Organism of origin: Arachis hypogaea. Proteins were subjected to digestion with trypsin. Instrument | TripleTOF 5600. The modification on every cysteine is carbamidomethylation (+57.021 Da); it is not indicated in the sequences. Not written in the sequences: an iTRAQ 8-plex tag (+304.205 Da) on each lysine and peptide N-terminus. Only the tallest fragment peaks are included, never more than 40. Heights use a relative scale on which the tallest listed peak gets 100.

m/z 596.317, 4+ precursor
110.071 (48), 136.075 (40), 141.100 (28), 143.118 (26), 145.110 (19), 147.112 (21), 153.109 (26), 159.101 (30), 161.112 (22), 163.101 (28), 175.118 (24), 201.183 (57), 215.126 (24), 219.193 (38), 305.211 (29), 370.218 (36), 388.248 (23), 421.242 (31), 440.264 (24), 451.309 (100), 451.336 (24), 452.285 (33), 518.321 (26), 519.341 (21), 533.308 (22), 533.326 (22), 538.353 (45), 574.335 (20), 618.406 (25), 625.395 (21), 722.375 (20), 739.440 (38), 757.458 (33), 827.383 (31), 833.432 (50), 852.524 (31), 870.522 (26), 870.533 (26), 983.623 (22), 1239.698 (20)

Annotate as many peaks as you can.
451.31	y1+
110.07	Imm-H
538.35	y2+
739.44	y4+
370.22	y4++
757.46	b4+
852.52	b5-H2O+
305.21	intact tag
870.53	b5+
983.62	b6+
625.40	y3+
519.34	b2+

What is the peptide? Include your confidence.
TLHTILQEQGSMNSSK (99%)

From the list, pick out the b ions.
b2, b4, b5 and b6.